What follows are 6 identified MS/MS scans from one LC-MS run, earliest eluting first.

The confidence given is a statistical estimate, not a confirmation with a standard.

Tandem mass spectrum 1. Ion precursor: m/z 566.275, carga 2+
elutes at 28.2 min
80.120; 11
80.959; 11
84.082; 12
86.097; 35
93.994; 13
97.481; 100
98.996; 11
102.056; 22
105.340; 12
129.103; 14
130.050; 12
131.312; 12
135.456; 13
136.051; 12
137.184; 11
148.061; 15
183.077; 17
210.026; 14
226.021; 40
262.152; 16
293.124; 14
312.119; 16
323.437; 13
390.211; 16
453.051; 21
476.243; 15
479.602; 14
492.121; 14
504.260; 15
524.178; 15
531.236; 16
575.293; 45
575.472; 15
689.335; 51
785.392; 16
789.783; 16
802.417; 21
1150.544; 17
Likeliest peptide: EAELNANQSR
Confidence in the match: confident, 99%
Runners-up: nothing close
Matched peaks:
mz,ion
86.097,Imm-L/I
102.056,a1
183.077,b2-H2O
262.152,y2
312.119,b3-H2O
390.211,y3
504.260,y4
575.293,y5
689.335,y6
785.392,y7-NH3
802.417,y7

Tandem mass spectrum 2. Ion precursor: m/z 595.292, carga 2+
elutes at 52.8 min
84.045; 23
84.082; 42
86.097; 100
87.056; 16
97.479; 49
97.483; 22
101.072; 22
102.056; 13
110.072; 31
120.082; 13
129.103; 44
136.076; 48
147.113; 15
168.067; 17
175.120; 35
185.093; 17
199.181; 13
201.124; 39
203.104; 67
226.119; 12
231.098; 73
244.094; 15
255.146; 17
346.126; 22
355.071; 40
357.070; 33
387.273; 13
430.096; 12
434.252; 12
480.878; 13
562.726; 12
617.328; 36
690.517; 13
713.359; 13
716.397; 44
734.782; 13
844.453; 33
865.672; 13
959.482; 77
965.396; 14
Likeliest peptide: TEDQVDDVLR
Confidence in the match: confident, 99%
Runners-up: nothing close
Matched peaks:
mz,ion
84.045,Imm-E-H2O
86.097,Imm-L/I
101.072,Imm-Q
102.056,Imm-E
175.120,y1
203.104,a2
231.098,b2
244.094,internal DQ
346.126,b3
387.273,y3
617.328,y5
716.397,y6
844.453,y7
959.482,y8

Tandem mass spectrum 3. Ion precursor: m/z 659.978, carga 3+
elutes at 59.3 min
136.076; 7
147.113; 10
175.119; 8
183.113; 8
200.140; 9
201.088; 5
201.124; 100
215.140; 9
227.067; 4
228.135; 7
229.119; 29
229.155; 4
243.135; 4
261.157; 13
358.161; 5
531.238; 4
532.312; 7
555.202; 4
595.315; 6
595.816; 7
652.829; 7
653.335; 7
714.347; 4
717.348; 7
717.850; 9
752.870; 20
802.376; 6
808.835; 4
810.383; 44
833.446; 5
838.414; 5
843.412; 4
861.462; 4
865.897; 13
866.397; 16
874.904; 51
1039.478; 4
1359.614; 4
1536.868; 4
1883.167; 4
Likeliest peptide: DLEDAEDRAETAESALNK selected as M+1
Confidence in the match: confident, 99%
Runners-up: nothing close
Matched peaks:
mz,ion
147.113,y1
200.140,internal LN-CO
201.088,internal AE
201.124,a2
215.140,internal LE-CO
228.135,internal LN
229.119,b2
243.135,internal LE
261.157,y2
358.161,b3
532.312,y5
595.315,y11^2+
595.816,y11^2+ iso1
652.829,y12^2+
653.335,y12^2+ iso1
717.348,y13^2+
717.850,y13^2+ iso1
752.870,y14^2+
810.383,y15^2+
833.446,y8
865.897,y16-H2O^2+
866.397,y16-NH3^2+
874.904,y16^2+

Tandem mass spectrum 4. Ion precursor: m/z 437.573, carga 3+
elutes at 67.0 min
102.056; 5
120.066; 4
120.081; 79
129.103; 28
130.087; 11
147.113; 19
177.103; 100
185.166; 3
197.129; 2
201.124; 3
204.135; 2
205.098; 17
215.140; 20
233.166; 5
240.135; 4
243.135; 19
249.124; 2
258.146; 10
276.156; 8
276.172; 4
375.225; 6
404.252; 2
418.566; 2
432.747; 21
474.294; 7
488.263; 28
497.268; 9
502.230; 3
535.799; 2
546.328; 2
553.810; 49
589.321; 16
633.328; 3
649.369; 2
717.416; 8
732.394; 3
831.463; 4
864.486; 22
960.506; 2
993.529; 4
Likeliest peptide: GFLEFKDVVEK
Confidence in the match: confident, 99%
Runners-up: nothing close
Matched peaks:
mz,ion
102.056,Imm-E
120.081,Imm-F
129.103,y1-H2O
130.087,y1-NH3
147.113,y1
177.103,a2
205.098,b2
215.140,internal LE-CO
243.135,internal LE
258.146,y2-H2O
276.156,y2
276.172,internal FK
375.225,y3
418.566,y10^3+
432.747,y7^2+
474.294,y4
488.263,y8-H2O^2+
497.268,y8^2+
553.810,y9^2+
589.321,y5
717.416,y6
864.486,y7
993.529,y8

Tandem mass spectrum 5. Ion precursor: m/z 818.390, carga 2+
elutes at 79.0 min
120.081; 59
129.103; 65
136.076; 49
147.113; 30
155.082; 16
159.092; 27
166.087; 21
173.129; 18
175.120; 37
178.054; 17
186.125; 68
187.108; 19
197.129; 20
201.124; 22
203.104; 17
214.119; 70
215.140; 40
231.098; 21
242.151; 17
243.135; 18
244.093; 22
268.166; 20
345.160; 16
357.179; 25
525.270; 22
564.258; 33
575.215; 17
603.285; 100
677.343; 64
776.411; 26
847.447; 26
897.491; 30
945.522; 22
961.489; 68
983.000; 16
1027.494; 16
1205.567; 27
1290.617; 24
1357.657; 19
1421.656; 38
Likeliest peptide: NVMDDVNAVLNQM[+15.9949]R selected as M+1
Confidence in the match: confident, 99%
Runners-up: nothing close
Matched peaks:
mz,ion
175.120,y1
186.125,a2
214.119,b2
345.160,b3
564.258,y4
575.215,b5
677.343,y5
776.411,y6
847.447,y7
897.491,y8-CH4SO
961.489,y8
1290.617,y11
1357.657,y12-CH4SO
1421.656,y12

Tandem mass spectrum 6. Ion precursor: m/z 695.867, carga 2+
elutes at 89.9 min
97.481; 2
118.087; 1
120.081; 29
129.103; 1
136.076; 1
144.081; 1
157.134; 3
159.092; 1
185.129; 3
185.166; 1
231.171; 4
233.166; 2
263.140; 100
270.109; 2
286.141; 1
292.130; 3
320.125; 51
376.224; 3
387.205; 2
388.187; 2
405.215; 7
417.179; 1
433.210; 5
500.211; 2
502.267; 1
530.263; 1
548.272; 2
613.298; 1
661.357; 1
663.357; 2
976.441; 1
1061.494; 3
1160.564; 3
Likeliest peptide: AITDFIDGGGNVLV
Confidence in the match: fairly confident, 90%
Runners-up: nothing close
Matched peaks:
mz,ion
118.087,y1
120.081,Imm-F
157.134,a2
185.129,b2
231.171,y2
286.141,internal IDG
433.210,internal FIDG
530.263,b5-H2O
548.272,b5
661.357,b6
1061.494,b11
1160.564,b12

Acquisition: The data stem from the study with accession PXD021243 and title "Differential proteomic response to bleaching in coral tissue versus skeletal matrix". Sample conditions: organism: Montipora capitata; material: skeletal matrix; treatment: non-bleached. Digestion: trypsin. The fragmentation method was HCD, and the measurements were made on Q Exactive.